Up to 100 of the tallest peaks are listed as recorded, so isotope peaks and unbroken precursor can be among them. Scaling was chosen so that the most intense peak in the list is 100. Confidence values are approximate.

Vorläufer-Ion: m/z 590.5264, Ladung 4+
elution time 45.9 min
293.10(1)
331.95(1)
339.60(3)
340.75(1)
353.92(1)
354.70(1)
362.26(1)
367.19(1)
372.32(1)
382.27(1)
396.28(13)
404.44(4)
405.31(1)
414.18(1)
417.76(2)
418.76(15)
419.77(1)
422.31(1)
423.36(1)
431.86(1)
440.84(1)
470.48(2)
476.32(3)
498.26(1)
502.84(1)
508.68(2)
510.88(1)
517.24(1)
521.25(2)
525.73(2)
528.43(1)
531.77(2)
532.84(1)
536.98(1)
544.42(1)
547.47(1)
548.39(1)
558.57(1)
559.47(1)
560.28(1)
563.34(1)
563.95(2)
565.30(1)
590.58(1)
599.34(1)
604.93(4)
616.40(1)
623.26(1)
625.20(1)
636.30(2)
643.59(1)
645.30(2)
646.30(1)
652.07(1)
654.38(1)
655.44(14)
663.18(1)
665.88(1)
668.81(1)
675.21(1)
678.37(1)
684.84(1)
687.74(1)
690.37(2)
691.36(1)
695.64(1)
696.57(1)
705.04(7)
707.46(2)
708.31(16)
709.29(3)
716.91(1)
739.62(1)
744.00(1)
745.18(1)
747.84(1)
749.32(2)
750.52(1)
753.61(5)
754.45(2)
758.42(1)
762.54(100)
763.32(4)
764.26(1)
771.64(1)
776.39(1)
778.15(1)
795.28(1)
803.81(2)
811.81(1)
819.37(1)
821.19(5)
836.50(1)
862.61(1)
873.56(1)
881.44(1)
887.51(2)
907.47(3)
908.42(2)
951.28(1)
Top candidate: THMQD[-18.0106]LKDVTNNVHYENYR
ID confidence: possible
Runners-up: T[-18.0106]HMQDLKDVTNNVHYENYR [unlikely]; THMQDLKD[-18.0106]VTNNVHYENYR [unlikely]
Observed mass: 2358.076 Da
Annotation (best match): 604.93 [y9^2+]; 655.44 [y10^2+ +T]; 705.04 [y11^2+ +V]; 762.54 [y12^2+ +D]; 708.31 [b6]; 418.76 [b7^2+ +K]; 476.32 [b8^2+ +D]; 709.29 [b6 iso1]

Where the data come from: Organisms in this study: Mus musculus and Rattus norvegicus. Sample details: material: brain membrane fraction; treatment: affinity purification with anti-TAFA2; method: Orbitrap Elite, CID top10. Proteins were subjected to digestion with trypsin. Fragmentation used: CID. Expect fragment mass errors of up to 0.5 m/z.